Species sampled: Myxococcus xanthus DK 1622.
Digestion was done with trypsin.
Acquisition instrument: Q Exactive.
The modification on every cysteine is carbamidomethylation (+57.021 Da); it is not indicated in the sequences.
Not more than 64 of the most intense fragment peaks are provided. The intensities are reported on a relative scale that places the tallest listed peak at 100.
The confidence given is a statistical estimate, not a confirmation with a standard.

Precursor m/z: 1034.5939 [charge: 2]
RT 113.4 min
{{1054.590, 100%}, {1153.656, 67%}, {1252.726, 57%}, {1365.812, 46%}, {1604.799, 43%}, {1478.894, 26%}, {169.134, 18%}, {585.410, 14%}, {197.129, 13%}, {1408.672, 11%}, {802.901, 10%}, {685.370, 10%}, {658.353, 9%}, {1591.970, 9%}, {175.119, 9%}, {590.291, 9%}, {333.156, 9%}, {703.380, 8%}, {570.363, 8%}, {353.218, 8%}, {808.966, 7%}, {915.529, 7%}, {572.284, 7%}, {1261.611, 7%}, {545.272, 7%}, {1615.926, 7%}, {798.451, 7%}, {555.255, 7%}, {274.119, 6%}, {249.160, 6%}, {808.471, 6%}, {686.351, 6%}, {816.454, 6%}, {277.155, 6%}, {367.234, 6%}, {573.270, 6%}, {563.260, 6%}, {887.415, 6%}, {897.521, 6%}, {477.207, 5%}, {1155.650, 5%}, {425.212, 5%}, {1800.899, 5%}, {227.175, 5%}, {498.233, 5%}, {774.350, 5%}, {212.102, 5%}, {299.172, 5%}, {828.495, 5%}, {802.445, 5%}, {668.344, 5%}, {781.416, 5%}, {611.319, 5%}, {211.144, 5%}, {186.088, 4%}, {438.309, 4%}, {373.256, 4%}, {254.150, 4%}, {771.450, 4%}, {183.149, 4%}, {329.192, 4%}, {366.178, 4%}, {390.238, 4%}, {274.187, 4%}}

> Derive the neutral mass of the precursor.
2067.173 Da, the result of (m/z minus 1.00728) times 2.

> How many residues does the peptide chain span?
Residue count: 19.

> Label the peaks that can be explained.
int(VP-CO) = 169.13, y1 = 175.12, int(GQ) = 186.09, int(VP) = 197.13, int(LL) = 227.18, b3-H2O = 274.12, y2 = 274.19, int(GQL) = 299.17, int(FGQ) = 333.16, y3 = 373.26, b5 = 477.21, b6-H2O = 572.28, b6-NH3 = 573.27, y5 = 585.41, b6 = 590.29, b7-H2O = 685.37, b7-NH3 = 686.35, b7 = 703.38, b8-H2O = 798.45, b8 = 816.45, y7 = 828.50, b9-H2O = 897.52, b9 = 915.53, y9 = 1054.59, y10 = 1153.66, y11 = 1252.73, y12 = 1365.81, y13 = 1478.89, y14 = 1591.97

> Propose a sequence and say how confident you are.
GSFGQLLLVVPEQDLVVVR (0.99)
Another precursor seems to contribute: VGIPVPVFSSSLAYLDSYR [z=2] - b4 = 367.23, y3 = 425.21, y11 = 1261.61, y12 = 1408.67, y14 = 1604.80